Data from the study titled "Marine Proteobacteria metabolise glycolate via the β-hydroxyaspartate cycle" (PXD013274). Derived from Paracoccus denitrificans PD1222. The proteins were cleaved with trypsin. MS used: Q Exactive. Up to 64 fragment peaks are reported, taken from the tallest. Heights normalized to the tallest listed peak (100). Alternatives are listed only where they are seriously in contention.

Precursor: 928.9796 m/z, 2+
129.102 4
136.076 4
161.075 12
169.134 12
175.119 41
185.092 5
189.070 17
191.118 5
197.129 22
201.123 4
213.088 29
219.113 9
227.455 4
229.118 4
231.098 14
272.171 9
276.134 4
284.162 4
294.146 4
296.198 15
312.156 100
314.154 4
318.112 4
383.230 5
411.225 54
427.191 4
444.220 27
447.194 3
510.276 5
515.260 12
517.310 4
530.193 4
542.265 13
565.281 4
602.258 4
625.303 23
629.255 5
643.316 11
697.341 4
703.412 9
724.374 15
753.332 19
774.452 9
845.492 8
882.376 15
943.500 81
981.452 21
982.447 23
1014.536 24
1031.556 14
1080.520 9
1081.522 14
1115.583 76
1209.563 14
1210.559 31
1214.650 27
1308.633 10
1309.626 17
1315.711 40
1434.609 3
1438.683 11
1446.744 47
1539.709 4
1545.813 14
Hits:
1. DPVVMTVTAPAFLAPGDR 99%
Modifications: none
Share of listed intensity explained: 68%
Backbone bonds with an ion: 11 of 17
Protein: Alpha-2-macroglobulin domain protein (Pden_2364, A1B4L0)
Species: Paracoccus denitrificans
Fragment matches: int(PV-CO) = 169.134, y(1) = 175.119, a(2) = 185.092, int(AF-CO) = 191.118, int(PV) = 197.129, int(TV) = 201.123, b(2) = 213.088, int(AF) = 219.113, a(3) = 284.162, b(3)-H2O = 294.146, int(PVV) = 296.198, b(3) = 312.156, a(4) = 383.230, b(4) = 411.225, y(4)-NH3 = 427.191, y(4) = 444.220, y(5) = 515.260, b(5) = 542.265, b(6)-H2O = 625.303, b(6) = 643.316, b(7)-H2O = 724.374, y(9) = 943.500, y(10) = 1014.536, y(11) = 1115.583, y(12) = 1214.650, y(13) = 1315.711, y(14) = 1446.744, y(15) = 1545.813
Another precursor seems to contribute: GMETEVEVVEGMQFDR (2+), giving b(2) = 189.070, b(3) = 318.112, y(6) = 753.332, y(7) = 882.376, y(8) = 981.452, y(9) = 1080.520, y(10) = 1209.563, y(11) = 1308.633